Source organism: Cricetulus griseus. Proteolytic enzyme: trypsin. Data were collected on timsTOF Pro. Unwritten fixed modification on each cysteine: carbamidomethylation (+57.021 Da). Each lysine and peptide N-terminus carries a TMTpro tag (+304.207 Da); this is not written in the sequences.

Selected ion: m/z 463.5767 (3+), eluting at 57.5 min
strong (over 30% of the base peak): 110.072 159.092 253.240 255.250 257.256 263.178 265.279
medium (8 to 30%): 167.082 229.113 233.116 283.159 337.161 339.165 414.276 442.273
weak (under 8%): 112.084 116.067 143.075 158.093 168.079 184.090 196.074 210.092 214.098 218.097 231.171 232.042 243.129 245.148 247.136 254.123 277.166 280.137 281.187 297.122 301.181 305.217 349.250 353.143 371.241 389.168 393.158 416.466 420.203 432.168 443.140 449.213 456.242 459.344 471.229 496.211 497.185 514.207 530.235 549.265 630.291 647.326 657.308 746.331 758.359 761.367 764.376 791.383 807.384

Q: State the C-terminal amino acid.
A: Arginine, R.

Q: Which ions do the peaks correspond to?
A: 420.203 (y3) | 647.326 (y5) | 761.367 (y6) | 442.273 (b1) | 158.093 (y1-17) | 630.291 (y5-17) | 414.276 (a1) | 110.072 (H immonium) | 159.092 (W immonium) | 305.217 (cleaved tag)

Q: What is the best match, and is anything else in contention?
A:
* HWNVQMNR (0.95)

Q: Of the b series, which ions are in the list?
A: b1.

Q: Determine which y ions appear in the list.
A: y3, y5 and y6.